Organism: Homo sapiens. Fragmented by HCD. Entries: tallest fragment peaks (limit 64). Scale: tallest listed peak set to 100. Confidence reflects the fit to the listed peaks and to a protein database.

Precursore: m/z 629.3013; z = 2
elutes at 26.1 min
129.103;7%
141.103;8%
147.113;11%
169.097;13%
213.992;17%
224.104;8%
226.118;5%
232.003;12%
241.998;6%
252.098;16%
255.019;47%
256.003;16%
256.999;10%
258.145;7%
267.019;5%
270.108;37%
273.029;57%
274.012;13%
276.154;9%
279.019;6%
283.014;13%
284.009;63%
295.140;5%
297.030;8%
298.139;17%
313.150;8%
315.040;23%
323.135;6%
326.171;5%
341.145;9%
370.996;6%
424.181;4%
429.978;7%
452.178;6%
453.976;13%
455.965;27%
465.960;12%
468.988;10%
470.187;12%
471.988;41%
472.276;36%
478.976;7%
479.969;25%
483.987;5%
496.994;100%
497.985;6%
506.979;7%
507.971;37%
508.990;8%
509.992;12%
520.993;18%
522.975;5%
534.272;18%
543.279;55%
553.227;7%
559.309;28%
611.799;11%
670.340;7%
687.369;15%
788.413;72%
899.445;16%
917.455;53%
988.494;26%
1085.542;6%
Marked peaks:
129.103,y1-H2O
147.113,y1
226.118,int. GPA
252.098,b3-H2O
258.145,y2-H2O
270.108,b3
276.154,y2
298.139,int. PAE
313.150,a4
323.135,b4-H2O
326.171,int. PVE
341.145,b4
452.178,b5-H2O
470.187,b5
472.276,y4
534.272,y10-H2O++
543.279,y10++
553.227,b6-H2O
559.309,y5
670.340,y6-NH3
687.369,y6
788.413,y7
899.445,y8-H2O
917.455,y8
988.494,y9
1085.542,y10
Candidates, best first:
1. DGPAETQSPVEK (99%)
Modified residues: none | Monoisotopic mass: 1256.5885 Da | Precursor mass error: -0.3 ppm | Explained intensity: 42% | Backbone bonds with an ion: 9 of 11 | Neutral mass: 1256.588 Da | Residues the ladder does not order: D1-G2, P9-V10